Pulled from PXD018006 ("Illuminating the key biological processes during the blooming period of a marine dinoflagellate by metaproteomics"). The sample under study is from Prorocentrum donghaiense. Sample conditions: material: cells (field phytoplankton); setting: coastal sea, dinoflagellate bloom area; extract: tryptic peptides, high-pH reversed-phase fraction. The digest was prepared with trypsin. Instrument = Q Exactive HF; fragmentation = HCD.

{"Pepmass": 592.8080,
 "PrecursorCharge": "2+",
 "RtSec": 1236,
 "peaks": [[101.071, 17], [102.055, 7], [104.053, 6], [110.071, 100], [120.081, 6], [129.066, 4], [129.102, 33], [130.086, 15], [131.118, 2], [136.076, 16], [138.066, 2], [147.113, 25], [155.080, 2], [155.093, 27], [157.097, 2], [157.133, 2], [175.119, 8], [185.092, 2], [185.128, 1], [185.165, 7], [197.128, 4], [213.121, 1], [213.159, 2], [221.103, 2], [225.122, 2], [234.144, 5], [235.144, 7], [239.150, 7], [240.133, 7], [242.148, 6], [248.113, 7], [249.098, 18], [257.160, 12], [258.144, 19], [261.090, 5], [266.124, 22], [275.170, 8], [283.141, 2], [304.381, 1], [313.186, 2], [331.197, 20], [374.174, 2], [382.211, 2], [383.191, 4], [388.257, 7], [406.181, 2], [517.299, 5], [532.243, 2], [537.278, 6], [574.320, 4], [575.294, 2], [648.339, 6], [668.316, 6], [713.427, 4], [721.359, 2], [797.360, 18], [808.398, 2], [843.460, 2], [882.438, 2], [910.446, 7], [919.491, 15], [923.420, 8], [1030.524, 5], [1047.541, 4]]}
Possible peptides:
1. HQGTLMELQK (confidence 99%)
Chemical formula: C50H85N15O16S | Share of listed intensity explained: 69% | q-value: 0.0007 | Protein: Uncharacterized protein (PCOR1329_LOCUS6614, A0ABN9Q366) | Residues: 523-532 | Observed mass: 1183.601 Da
Explained peaks: 110.071: immonium H, 129.102: y1-H2O, 147.113: y1, 266.124: b2, 258.144: y2-NH3, 249.098: b2-NH3, 797.360: b7, 101.071: immonium Q, 919.491: y8, 130.086: y1-NH3, 257.160: y2-H2O, 275.170: y2, 388.257: y3, 248.113: b2-H2O, 910.446: b8, 102.055: immonium E, 537.278: b5, 668.316: b6, 242.148: internal LQ, 104.053: immonium M, 648.339: y5, 1030.524: y9-NH3, 517.299: y4, 261.090: internal ME, 1047.541: y9, 374.174: internal LME, 406.181: b4-H2O